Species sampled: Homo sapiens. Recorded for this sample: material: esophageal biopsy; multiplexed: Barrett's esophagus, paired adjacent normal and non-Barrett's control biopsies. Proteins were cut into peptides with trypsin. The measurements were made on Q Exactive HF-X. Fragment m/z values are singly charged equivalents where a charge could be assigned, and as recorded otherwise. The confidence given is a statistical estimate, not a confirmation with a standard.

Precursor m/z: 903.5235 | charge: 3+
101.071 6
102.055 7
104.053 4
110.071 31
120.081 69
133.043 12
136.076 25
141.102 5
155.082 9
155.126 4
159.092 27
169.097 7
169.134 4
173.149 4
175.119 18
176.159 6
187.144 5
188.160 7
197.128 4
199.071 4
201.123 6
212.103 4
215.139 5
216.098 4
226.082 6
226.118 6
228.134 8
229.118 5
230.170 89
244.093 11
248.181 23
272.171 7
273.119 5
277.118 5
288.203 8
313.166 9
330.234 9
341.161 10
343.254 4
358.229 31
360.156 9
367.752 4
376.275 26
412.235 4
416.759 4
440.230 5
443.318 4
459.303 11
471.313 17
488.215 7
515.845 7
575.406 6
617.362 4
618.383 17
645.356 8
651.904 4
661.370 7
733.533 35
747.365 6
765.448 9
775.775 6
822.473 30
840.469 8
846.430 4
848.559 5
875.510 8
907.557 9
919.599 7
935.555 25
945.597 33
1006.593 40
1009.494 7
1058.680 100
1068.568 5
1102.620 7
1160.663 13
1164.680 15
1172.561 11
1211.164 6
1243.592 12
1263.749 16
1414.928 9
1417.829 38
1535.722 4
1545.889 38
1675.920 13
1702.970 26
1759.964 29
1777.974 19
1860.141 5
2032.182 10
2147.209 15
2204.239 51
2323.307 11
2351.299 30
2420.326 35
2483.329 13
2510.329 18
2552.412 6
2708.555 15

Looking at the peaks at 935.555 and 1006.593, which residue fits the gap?
They sit 71.038 apart, and that matches alanine (A) (residue mass 71.037).

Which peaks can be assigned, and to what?
  376.275 y1 +K(+229.16)
  733.533 y2 +K(+229.16)
  848.559 y3 +D
  919.599 y4 +A
  1164.680 y6 +NM
  1263.749 y7 +V
  1702.970 y11
  358.229 b1 +(+229.16)-Q
  471.313 b2 +I
  618.383 b3 +F
  765.448 b4 +F
  822.473 b5 +G
  935.555 b6 +L
  1006.593 b7 +A
  1160.663 b9 +PG
  330.234 a1
  443.318 a2
  907.557 a6
  2708.555 precursor
  226.118 int(APG)
  341.161 int(PGW)
  440.230 int(PGWV)
  101.071 immonium Q
  104.053 immonium M
  120.081 immonium F
  159.092 immonium W
  230.170 whole tag

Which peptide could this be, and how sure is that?
(+229.16)-QIFFGLAPGWVVNMADK(+229.16)K(+229.16) (99%)

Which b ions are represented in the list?
b1, b2, b3, b4, b5, b6, b7 and b9.

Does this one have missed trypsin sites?
1 altogether: after K17.